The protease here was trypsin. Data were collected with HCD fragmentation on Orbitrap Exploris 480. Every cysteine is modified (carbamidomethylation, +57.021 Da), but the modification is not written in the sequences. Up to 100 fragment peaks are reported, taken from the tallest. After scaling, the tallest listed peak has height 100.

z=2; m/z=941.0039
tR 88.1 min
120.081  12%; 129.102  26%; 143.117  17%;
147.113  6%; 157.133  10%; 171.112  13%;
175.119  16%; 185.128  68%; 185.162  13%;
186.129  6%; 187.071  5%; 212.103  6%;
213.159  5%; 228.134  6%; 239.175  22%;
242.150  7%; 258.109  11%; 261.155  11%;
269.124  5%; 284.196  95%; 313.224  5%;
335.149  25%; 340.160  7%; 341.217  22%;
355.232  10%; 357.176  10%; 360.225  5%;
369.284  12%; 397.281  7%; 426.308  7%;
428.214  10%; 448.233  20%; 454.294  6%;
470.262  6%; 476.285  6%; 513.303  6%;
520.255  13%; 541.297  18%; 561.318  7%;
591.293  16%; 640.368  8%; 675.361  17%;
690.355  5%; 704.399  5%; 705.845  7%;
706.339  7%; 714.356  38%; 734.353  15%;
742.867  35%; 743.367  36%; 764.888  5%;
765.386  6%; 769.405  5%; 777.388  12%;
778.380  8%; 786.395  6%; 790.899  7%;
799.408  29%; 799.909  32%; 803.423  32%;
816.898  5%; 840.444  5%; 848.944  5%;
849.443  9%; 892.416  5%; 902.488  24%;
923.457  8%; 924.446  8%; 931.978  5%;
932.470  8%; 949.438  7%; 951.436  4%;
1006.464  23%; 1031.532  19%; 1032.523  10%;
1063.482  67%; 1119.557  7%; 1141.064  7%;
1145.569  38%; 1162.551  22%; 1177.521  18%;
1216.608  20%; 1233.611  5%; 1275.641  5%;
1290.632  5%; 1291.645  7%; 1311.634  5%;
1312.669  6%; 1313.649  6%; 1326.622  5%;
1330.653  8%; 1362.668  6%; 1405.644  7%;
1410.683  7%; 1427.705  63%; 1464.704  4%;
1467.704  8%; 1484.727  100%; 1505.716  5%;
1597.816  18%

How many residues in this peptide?
Residues: 17.

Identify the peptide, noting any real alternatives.
  IAVIGPNANEVQNLICR [confident, 99%]

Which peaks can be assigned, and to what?
143.117,internal-AV-CO
157.133,a2
171.112,internal-AV
175.119,y1
185.128,b2
212.103,internal-PN
213.159,internal-VI
228.134,internal-VQ
269.124,internal-GPN
284.196,b3
335.149,y2
340.160,internal-GPNA
341.217,internal-NLI
357.176,internal-EVQ
369.284,a4
397.281,b4
448.233,y3
561.318,y4
675.361,y5
705.845,y12-NH3++
714.356,y12++
734.353,y13-NH3++
742.867,y13++
743.367,y13++ isotope
786.395,y6-NH3
790.899,y14-NH3++
799.408,y14++
799.909,y14++ isotope
803.423,y6
848.944,y15++
849.443,y15++ isotope
902.488,y7
1031.532,y8
1145.569,y9
1216.608,y10
1330.653,y11
1410.683,y12-NH3
1427.705,y12
1467.704,y13-NH3
1484.727,y13
1597.816,y14

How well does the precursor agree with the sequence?
The theoretical m/z is 941.0042, which gives an error of -0.3 ppm.

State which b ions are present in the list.
b2, b3 and b4.

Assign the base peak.
The peak at m/z 1484.727 is assigned to y13, which represents the last 13 residues (GPNANEVQNLICR), charge 1+.

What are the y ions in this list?
y1, y2, y3, y4, y5, y6, y7, y8, y9, y10, y11, y12, y13, y14 and y15.